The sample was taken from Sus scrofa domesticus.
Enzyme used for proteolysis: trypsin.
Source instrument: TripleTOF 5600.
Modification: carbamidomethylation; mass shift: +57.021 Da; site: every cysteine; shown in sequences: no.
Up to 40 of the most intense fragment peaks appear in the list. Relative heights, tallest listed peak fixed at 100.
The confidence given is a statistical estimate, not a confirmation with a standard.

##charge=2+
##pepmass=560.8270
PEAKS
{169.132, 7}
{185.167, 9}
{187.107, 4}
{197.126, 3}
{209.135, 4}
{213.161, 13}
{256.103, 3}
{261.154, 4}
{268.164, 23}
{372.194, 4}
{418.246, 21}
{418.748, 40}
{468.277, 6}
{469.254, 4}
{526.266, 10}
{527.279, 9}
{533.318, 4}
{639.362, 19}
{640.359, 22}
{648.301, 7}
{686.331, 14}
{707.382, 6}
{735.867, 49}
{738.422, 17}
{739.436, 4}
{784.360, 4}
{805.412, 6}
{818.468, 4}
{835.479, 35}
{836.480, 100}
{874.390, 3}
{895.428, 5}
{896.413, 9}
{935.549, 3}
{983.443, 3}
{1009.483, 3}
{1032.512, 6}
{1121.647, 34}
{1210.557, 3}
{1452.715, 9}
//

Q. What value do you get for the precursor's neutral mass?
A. Take the m/z, subtract 1.00728, multiply what remains by 2, and you get 1119.639 Da.

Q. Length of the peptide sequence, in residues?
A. The peptide has 12 residues.

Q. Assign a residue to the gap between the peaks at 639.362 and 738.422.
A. Gap 99.060: valine (V), residue mass 99.068.

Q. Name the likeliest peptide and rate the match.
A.
1. VSVPVIGGHAGK | almost certain

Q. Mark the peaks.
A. 187.11 b2, 268.16 b3-H2O, 418.25 y9^2, 469.25 y5, 526.27 y6, 639.36 y7, 738.42 y8, 818.47 y9-NH3, 835.48 y9